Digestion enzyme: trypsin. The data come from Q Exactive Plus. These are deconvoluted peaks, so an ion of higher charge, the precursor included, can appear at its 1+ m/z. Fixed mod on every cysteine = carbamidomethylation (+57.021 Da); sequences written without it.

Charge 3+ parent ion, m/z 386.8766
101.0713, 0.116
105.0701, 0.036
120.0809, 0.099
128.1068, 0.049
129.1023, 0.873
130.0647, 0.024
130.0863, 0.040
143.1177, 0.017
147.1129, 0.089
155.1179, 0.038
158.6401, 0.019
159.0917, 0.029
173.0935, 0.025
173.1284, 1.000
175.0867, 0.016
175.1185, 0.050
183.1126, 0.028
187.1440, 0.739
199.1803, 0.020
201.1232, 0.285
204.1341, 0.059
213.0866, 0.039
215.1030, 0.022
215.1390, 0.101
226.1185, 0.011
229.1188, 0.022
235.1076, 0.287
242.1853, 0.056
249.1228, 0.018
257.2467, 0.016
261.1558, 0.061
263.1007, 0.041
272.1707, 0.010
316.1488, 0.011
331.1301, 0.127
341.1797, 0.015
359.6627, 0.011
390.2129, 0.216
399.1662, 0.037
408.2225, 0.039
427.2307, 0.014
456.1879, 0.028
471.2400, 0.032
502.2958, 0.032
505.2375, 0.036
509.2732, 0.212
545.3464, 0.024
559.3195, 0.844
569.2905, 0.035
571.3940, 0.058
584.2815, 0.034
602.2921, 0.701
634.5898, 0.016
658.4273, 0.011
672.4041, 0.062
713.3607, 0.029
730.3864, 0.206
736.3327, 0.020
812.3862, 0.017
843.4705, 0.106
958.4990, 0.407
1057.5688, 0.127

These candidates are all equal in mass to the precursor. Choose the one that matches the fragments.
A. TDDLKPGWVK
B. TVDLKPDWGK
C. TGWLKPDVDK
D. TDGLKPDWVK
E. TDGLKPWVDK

B fits best. Matched ions (b and y): 2 for A, 11 for B, 2 for C, 2 for D and 2 for E.

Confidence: firm, 99%
Fragment assignments: 129.1023 is y1-H2O; 130.0863 is y1-NH3; 147.1129 is y1; 159.0917 is immonium W; 173.1284 is a2; 183.1126 is b2-H2O; 201.1232 is b2; 204.1341 is y2; 213.0866 is internal PD; 215.1030 is internal VD; 229.1188 is internal DL; 242.1853 is internal LK; 316.1488 is b3; 341.1797 is internal KPD; 390.2129 is y3; 399.1662 is internal PDW; 456.1879 is internal PDWG; 471.2400 is y8-NH3 2+; 505.2375 is y4; 584.2815 is y5-H2O; 602.2921 is y5; 713.3607 is y6-NH3; 730.3864 is y6; 843.4705 is y7; 958.4990 is y8; 1057.5688 is y9